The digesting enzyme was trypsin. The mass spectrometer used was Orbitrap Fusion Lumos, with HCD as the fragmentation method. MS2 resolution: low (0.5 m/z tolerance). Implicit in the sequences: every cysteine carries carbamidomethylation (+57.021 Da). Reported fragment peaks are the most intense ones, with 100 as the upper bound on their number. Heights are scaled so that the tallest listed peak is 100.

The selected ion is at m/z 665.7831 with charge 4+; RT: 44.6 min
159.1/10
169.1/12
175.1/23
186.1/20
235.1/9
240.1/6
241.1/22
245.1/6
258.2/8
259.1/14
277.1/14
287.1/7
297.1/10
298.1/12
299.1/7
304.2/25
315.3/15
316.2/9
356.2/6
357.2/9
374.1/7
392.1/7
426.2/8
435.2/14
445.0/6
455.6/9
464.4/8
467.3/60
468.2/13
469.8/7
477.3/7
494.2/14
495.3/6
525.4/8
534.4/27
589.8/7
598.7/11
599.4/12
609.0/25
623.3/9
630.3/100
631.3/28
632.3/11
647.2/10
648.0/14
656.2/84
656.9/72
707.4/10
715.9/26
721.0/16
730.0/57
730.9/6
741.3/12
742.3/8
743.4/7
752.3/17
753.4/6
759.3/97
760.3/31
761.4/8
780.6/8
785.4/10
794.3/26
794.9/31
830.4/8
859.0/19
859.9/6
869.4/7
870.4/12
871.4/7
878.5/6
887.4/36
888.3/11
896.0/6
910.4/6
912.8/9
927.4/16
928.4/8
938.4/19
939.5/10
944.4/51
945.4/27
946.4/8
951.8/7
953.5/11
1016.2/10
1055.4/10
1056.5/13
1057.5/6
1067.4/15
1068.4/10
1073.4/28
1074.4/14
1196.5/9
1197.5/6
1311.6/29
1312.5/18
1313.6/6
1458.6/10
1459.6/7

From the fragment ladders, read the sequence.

The neutral mass calculated from the precursor m/z 665.7831 and charge 4+ is 2659.103 Da.

y ladder, read from the C-terminal end, beginning with water plus a proton (19.018):
y1 175.1: +156.1 = R
y2 304.2: +129.1 = E
y3 467.3: +163.1 = Y
y4 630.3: +163.0 = Y
y5 759.3: +129.0 = E
y6 887.4: +128.1 = K/Q
y7 944.4: +57.0 = G
y8 1073.4: +129.0 = E
How far from the last y ion to MH+? 1586.7 = a stretch of undetermined residues

Reading the b ions from the N-terminus, with a proton (1.007) as the start:
b2 258.2: +257.2 = tentatively A + W, or C(+57.02) + P, or E + K/Q, or R + T, order unknown
b3 357.2: +99.0 = V
b4 494.2: +137.0 = H
b5 623.3: +129.1 = E
b6 752.3: +129.0 = E
b7 938.4: +186.1 = W
b8 1067.4: +129.0 = E
b9 1196.5: +129.1 = E
b10 1311.6: +115.1 = D
b11 1458.6: +147.0 = F

The complement of y 1073.4 lies 129.1 from b 1458.6: E

The steps fix [257.2 Da]VHEEWEEDFEEG(K/Q)EYYER, where a mass stands for residues that they leave open.

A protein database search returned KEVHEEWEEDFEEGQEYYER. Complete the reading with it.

257.2 Da is KE, whose residues add up to 257.138.
The peptide's calculated mass is 2659.099 Da.

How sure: 99%
Ion assignments:
- 175.1: y1
- 304.2: y2
- 467.3: y3
- 630.3: y4
- 759.3: y5
- 887.4: y6
- 944.4: y7
- 1073.4: y8
- 258.2: b2
- 357.2: b3
- 494.2: b4
- 623.3: b5
- 752.3: b6
- 938.4: b7
- 469.8: b7 2+
- 1067.4: b8
- 534.4: b8 2+
- 1196.5: b9
- 598.7: b9 2+
- 1311.6: b10
- 656.2: b10 2+
- 1458.6: b11
- 730.0: b11 2+
- 794.3: b12 2+
- 859.0: b13 2+
- 1016.2: b16 2+
- 287.1: y2-NH3
- 741.3: y5-H2O
- 869.4: y6-H2O
- 870.4: y6-NH3
- 927.4: y7-NH3
- 1055.4: y8-H2O
- 1056.5: y8-NH3
- 240.1: b2-H2O
- 241.1: b2-NH3
- 477.3: b4-NH3
- 647.2: b10-H2O 2+
- 721.0: b11-H2O 2+
- 785.4: b12-H2O 2+
- 878.5: b14-H2O 2+
- 159.1: immonium W
- 468.2: y3 isotope
- 495.3: b4 isotope
- 631.3: y4 isotope
- 753.4: b6 isotope
- 760.3: y5 isotope
- 871.4: y6-NH3 isotope
- 888.3: y6 isotope
- 928.4: y7-NH3 isotope
- 939.5: b7 isotope
- 945.4: y7 isotope
- 1057.5: y8-NH3 isotope
- 1068.4: b8 isotope
- 1074.4: y8 isotope
- 1197.5: b9 isotope
- 1312.5: b10 isotope
- 1459.6: b11 isotope